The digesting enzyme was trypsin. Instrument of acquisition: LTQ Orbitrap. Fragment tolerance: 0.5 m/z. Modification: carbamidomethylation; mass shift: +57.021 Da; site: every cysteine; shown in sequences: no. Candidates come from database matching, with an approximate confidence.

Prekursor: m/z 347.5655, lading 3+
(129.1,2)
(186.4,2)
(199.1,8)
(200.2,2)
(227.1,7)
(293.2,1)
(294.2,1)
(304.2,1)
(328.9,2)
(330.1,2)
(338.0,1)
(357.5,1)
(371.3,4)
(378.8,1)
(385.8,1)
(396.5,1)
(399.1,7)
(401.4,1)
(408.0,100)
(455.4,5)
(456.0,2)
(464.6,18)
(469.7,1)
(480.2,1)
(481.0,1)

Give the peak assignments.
{"y3++": 186.4, "a2": 199.1, "b2": 227.1, "y3": 371.3, "y7++": 408.0, "y8-H2O++": 455.4, "y8++": 464.6}

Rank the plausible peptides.
LITTLKPVR 98%

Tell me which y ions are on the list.
y3, y7 and y8.

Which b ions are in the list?
b2.

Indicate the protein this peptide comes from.
Integral membrane protein-like (Os01g0507300, A0A0P0V344), residues 160 to 168.

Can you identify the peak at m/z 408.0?
The peak at m/z 408.0 belongs to y7++, i.e. the last 7 residues (TTLKPVR), charge 2+.